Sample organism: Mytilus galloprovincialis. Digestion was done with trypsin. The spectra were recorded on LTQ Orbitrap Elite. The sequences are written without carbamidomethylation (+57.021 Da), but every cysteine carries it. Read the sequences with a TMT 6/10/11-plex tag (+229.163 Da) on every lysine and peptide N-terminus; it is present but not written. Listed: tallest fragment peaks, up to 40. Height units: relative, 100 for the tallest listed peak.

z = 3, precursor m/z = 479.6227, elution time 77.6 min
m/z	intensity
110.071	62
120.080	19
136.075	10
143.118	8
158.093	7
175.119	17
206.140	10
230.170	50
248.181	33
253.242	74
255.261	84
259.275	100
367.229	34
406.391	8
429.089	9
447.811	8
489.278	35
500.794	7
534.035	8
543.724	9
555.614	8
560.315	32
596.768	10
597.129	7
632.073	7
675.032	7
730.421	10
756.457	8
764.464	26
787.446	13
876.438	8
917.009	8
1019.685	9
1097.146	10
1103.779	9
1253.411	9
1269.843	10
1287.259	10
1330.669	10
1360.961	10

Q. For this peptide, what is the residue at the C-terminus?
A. Arginine (R)

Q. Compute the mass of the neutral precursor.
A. Mass (neutral) 1435.846 Da, computed as (m/z − 1.00728) × 3.

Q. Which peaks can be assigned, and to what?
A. 110.071 is H immonium; 158.093 is y1-NH3; 175.119 is y1; 230.170 is intact tag; 367.229 is b1; 489.278 is y5; 560.315 is y6; 730.421 is y8; 764.464 is b6; 787.446 is y9

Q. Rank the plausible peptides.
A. HLVAGGIAGAVSR
Probability correct: 99%

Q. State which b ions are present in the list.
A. b1 and b6.

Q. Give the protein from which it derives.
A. Solute carrier family 25 (Mitochondrial phosphate transporter), member 23/24/25/41 (MGAL_10B016271, A0A8B6GJA5), residues 290 to 302.

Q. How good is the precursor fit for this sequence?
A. A theoretical m/z of 479.6227 puts the error at 0.0 ppm.